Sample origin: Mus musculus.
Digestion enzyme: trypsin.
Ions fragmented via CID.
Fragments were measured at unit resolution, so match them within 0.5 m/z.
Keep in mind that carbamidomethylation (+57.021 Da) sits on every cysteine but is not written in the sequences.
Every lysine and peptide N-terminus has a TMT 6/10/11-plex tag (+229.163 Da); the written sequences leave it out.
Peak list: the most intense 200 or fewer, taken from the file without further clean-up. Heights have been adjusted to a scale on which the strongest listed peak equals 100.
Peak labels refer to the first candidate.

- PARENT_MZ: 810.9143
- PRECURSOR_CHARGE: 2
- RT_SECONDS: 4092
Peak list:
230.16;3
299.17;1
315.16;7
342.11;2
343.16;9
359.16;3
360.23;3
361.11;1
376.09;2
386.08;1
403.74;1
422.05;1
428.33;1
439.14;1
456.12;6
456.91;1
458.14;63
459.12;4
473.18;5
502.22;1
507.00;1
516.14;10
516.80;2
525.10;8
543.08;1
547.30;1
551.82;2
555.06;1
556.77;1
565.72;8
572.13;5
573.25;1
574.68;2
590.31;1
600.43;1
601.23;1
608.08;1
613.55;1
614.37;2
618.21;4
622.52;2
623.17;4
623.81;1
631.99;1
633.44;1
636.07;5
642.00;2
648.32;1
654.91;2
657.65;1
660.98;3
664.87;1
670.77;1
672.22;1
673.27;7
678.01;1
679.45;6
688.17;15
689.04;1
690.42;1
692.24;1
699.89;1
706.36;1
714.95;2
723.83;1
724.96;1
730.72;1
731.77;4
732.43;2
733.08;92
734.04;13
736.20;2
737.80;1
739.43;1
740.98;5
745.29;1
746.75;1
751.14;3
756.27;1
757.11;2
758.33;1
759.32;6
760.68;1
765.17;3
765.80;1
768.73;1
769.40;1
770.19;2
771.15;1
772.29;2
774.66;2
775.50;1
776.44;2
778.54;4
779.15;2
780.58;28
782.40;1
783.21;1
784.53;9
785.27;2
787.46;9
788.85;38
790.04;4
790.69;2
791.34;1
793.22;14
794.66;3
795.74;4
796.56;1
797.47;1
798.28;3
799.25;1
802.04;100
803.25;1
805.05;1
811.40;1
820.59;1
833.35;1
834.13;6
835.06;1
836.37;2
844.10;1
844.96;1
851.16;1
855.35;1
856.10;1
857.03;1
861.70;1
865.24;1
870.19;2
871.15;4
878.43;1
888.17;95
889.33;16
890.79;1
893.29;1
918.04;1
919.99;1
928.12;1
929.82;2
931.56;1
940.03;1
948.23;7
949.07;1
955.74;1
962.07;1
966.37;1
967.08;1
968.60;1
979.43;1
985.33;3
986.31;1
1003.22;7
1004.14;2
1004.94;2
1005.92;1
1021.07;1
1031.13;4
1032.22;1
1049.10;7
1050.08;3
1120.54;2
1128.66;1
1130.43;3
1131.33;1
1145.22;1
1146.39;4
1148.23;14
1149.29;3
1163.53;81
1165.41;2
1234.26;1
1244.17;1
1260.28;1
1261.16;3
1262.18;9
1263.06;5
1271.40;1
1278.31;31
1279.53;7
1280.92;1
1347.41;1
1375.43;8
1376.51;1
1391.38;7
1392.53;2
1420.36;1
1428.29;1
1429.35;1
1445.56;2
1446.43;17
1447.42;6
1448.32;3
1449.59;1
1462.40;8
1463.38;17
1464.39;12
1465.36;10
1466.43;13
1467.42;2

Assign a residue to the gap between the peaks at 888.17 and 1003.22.
The step is 115.05; aspartate (D) has residue mass 115.03 and matches it.

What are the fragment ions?
y(3) +LAR	359.16
y(4) +N	473.18
y(5) +V	572.13
y(6) +T	673.27
y(7) +N	787.46
y(8) +T	888.17
y(9) +D	1003.22
y(10) +C	1163.53
y(11) +D	1278.31
b(1) +L	343.16
b(2) +D	458.14
b(3) +C	618.21
b(4) +D	733.08
b(5) +T	834.13
b(6) +N	948.23
b(7) +T	1049.10
b(8) +V	1148.23
b(9) +N	1262.18
b(10) +L	1375.43
b(11) +A	1446.43
y(4)-NH3	456.12
y(7)-NH3	770.19
y(8)-H2O	870.19
y(8)-NH3	871.15
y(9)-H2O	985.33
b(7)-H2O	1031.13
b(8)-H2O	1130.43
a(1)	315.16
p-H2O++	802.04
b(2) isotope	459.12
y(5) isotope	573.25
b(4) isotope	734.04
y(7)-NH3 isotope	771.15
b(5) isotope	835.06
y(8) isotope	889.33
b(6) isotope	949.07
y(9)-H2O isotope	986.31
y(9) isotope	1004.14
b(7) isotope	1050.08
b(8)-H2O isotope	1131.33
b(8) isotope	1149.29
b(9) isotope	1263.06
b(10) isotope	1376.51
b(11) isotope	1447.42

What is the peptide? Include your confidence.
1) LDCDTNTVNLAR - 99%

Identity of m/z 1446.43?
m/z 1446.43 represents b(11), namely the first 11 residues (LDCDTNTVNLA), charge 1+.

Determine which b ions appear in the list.
b1, b2, b3, b4, b5, b6, b7, b8, b9, b10 and b11.

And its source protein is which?
E3 ubiquitin-protein ligase RNF146 (Rnf146, Q9CZW6), residues 184 to 195.